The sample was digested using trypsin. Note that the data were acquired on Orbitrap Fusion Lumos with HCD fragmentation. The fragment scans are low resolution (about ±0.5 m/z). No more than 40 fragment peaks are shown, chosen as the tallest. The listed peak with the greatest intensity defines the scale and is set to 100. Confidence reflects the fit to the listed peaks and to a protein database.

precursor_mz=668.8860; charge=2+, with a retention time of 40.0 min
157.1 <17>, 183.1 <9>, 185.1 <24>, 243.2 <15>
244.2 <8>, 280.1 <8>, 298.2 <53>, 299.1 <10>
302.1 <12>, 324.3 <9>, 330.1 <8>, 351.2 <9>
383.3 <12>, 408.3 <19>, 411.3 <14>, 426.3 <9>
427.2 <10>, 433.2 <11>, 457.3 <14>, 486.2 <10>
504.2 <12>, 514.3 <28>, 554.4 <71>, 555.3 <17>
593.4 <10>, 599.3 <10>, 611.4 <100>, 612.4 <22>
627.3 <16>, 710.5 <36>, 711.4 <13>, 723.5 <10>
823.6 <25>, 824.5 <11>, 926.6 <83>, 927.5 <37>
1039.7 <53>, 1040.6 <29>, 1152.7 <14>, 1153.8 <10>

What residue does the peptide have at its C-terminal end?
Residue: lysine (K).

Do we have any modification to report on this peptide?
No, there is none to report.

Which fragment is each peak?
457.3 y5; 554.4 y6 +P; 611.4 y7 +G; 710.5 y8 +V; 823.6 y9 +L; 926.6 y10 +C; 1039.7 y11 +I; 1152.7 y12 +I; 185.1 b2 +SP; 298.2 b3 +I; 411.3 b4 +I; 514.3 b5 +C; 627.3 b6 +L; 593.4 y7-H2O; 280.1 b3-H2O; 157.1 a2; 383.3 a4; 486.2 a5; 599.3 a6; 555.3 y6 13C; 612.4 y7 13C; 711.4 y8 13C; 824.5 y9 13C; 927.5 y10 13C; 1040.6 y11 13C; 1153.8 y12 13C

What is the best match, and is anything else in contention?
SPIICLVGPPGVGK (prob. 99%)

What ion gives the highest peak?
It is y7 at m/z 611.4: the last 7 residues (GPPGVGK), charge 1+.